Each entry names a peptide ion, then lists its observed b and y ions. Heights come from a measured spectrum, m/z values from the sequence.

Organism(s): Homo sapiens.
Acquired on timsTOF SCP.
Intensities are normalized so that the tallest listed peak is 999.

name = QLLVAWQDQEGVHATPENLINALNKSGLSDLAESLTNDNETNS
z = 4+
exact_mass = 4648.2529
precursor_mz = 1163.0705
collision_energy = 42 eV
idx	Peak m/z	abundance	assignment
1	242.150	999	b2
2	355.234	592	b3
3	679.253	592	y6
4	525.340	469	b5
5	454.302	296	b4
6	894.344	148	y8

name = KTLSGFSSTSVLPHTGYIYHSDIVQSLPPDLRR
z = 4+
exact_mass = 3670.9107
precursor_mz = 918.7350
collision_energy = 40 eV
idx	Peak m/z	abundance	assignment
1	430.266	999	b4
2	604.830	855	b12²⁺
3	938.994	788	b18²⁺
4	377.222	766	y6²⁺
5	444.304	755	y3
6	898.476	733	y15²⁺
7	647.385	666	y11²⁺
8	704.899	644	y12²⁺
9	656.384	633	y5
10	343.234	621	b3
11	753.437	611	y6
12	1095.568	555	b11
13	559.331	533	y4
14	772.409	522	b15²⁺
15	634.356	500	b6
16	477.280	455	y8²⁺
17	721.886	411	b14²⁺
18	653.356	244	b13²⁺
19	1232.640	222	y21²⁺
20	955.018	122	y16²⁺

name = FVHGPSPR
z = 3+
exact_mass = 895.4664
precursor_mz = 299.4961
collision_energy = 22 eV
idx	Peak m/z	abundance	assignment
1	325.672	999	y6²⁺
2	456.257	888	y4
3	650.337	821	y6
4	359.204	611	y3
5	513.278	477	y5
6	384.203	455	b3

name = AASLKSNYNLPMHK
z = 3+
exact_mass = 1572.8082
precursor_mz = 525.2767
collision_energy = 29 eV
idx	Peak m/z	abundance	assignment
1	512.265	999	y4
2	284.172	647	y2
3	672.367	616	b7
4	625.349	475	y5
5	751.893	458	y13²⁺
6	313.178	440	y5²⁺
7	716.374	414	y12²⁺
8	475.241	387	b9²⁺
9	835.431	343	b8
10	343.198	317	b4
11	558.325	295	b6
12	616.316	290	y10²⁺
13	256.636	277	y4²⁺
14	672.858	269	y11²⁺
15	415.212	251	y3
16	739.392	220	y6
17	1016.498	207	y8
18	902.455	48	y7
19	949.474	44	b9

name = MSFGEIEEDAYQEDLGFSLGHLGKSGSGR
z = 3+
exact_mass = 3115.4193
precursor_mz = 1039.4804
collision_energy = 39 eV
idx	Peak m/z	abundance	assignment
1	651.849	999	y13²⁺
2	578.315	968	y12²⁺
3	794.339	856	b7
4	552.212	673	b5
5	648.342	673	y7
6	923.382	662	b8
7	665.296	612	b6
8	463.226	550	y5
9	423.170	520	b4
10	1283.114	418	y24²⁺
11	680.360	235	y14²⁺
12	1068.591	214	y11
13	376.194	184	y4

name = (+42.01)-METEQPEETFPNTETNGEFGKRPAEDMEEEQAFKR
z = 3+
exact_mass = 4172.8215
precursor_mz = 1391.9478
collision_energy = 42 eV
idx	Peak m/z	abundance	assignment
1	533.191	999	b4
2	303.101	839	b2
3	661.250	653	b5
4	868.407	466	y14²⁺
5	1167.546	360	y9

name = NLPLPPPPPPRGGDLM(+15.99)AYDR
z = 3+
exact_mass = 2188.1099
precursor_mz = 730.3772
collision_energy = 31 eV
idx	Peak m/z	abundance	assignment
1	325.187	999	b3
2	729.429	693	b7
3	876.430	613	y16²⁺
4	682.325	608	y12²⁺
5	827.904	481	y15²⁺
6	228.134	470	b2
7	703.383	349	b14²⁺
8	779.378	344	y14²⁺
9	899.393	296	y7
10	981.499	291	y18²⁺
11	524.246	264	y4
12	730.851	264	y13²⁺
13	632.377	227	b6
14	950.493	217	b18²⁺
15	535.324	190	b5
16	932.972	164	y17²⁺
17	438.271	148	b4
18	645.870	132	b13²⁺
19	784.366	95	y6

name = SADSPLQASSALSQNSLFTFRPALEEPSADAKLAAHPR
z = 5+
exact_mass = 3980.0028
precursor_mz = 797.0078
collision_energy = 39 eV
idx	Peak m/z	abundance	assignment
1	617.339	999	y12²⁺
2	664.389	974	y6
3	489.778	883	y9²⁺
4	272.172	793	y2
5	458.188	743	b5
6	480.268	636	y4
7	409.231	528	y3
8	978.548	512	y9
9	361.135	438	b4
10	432.264	429	y8²⁺
11	863.521	429	y8
12	792.484	396	y7
13	274.103	380	b3
14	551.305	363	y5
15	571.272	355	b6
16	944.432	330	b10
17	1015.469	322	b11
18	857.400	264	b9
19	699.331	231	b7
20	770.368	165	b8
21	1162.611	91	y21²⁺